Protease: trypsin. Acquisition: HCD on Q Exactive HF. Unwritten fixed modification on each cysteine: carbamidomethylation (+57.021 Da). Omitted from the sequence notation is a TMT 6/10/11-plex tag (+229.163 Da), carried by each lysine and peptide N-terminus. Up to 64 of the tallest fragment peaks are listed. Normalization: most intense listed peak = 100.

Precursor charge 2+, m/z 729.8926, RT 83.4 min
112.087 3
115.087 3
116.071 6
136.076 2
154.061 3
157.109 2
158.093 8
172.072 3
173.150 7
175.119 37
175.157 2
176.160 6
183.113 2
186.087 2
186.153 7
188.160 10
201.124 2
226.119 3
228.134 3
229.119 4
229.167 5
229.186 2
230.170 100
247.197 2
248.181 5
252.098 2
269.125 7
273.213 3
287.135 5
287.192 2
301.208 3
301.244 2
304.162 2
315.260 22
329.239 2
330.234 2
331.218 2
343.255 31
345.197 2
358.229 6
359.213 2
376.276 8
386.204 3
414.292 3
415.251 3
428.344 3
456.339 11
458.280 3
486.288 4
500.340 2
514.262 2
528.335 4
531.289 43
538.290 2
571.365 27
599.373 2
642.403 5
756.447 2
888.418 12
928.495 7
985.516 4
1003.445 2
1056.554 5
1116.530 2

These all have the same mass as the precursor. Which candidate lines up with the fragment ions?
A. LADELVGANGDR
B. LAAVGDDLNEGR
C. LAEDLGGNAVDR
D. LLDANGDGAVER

D. b and y ions matched in the spectrum: 4 for A, 5 for B, 4 for C and 14 for D.

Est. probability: 0.99
Marked peaks:
  175.12 y1
  304.16 y2
  531.29 y5
  888.42 y9
  1003.45 y10
  1116.53 y11
  343.26 b1
  456.34 b2
  571.37 b3
  642.40 b4
  756.45 b5
  928.50 b7
  985.52 b8
  1056.55 b9
  157.11 y1-H2O
  158.09 y1-NH3
  287.14 y2-NH3
  386.20 y3-NH3
  514.26 y5-NH3
  315.26 a1
  428.34 a2
  172.07 int(NG)
  186.09 int(AN)
  201.12 int(LD-CO)
  228.13 int(GAV)
  229.12 int(LD)
  112.09 immonium R-NH3
  230.17 cleaved tag